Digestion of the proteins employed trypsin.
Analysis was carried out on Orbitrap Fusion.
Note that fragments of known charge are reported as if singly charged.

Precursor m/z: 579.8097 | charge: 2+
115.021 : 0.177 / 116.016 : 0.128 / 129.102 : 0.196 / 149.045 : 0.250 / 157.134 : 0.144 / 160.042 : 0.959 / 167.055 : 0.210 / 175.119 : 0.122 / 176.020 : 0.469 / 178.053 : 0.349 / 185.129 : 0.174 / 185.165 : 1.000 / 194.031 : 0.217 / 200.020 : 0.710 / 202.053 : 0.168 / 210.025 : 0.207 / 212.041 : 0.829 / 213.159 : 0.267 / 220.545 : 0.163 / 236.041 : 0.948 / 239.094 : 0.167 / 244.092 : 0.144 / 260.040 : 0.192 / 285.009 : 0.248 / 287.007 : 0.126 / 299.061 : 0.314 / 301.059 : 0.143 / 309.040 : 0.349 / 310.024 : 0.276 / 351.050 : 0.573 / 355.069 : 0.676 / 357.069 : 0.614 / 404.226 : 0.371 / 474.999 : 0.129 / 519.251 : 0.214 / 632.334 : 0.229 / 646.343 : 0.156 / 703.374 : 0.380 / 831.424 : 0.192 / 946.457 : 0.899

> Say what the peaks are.
175.119 = y1; 185.165 = a2; 213.159 = b2; 244.092 = internal DAG; 404.226 = y4; 519.251 = y5; 632.334 = y6; 703.374 = y7; 831.424 = y8; 946.457 = y9

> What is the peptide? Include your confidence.
VIDQALDAGTR (99%)

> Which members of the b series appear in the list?
b2.